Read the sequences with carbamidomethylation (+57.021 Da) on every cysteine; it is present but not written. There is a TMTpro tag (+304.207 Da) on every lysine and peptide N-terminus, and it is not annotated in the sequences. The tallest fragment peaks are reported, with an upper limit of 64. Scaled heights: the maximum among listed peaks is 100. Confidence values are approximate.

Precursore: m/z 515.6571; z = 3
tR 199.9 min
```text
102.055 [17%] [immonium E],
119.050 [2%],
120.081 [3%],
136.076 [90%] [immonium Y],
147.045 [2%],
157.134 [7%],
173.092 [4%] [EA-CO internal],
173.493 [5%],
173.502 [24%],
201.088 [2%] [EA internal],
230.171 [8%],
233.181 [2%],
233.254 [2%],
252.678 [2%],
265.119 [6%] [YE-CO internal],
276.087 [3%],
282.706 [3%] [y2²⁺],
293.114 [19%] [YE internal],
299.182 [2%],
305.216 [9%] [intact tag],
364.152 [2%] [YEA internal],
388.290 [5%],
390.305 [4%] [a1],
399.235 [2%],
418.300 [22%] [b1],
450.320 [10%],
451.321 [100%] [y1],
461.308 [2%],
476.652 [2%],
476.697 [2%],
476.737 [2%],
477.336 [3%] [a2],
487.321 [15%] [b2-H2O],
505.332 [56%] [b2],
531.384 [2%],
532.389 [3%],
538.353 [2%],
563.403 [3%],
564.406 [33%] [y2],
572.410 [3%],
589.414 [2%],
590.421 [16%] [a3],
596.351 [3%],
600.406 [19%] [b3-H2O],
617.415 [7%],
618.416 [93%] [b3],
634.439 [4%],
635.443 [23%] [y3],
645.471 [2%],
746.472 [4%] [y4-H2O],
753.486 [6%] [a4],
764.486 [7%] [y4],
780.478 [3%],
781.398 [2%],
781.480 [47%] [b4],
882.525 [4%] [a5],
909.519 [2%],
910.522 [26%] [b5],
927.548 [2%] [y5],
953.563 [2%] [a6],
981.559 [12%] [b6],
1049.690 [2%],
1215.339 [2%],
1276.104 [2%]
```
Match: LSIYEALK
Match confidence: 99%
Calculated mass: 1543.9471 Da
Matched intensity: 83%
Bonds covered: 7 of 7
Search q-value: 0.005
Observed mass: 1543.949 Da

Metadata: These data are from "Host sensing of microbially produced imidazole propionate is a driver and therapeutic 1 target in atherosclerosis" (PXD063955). Taxonomy: Mus musculus. Peptides were generated by digestion with trypsin. The fragmentation method was HCD, and the measurements were made on Orbitrap Fusion.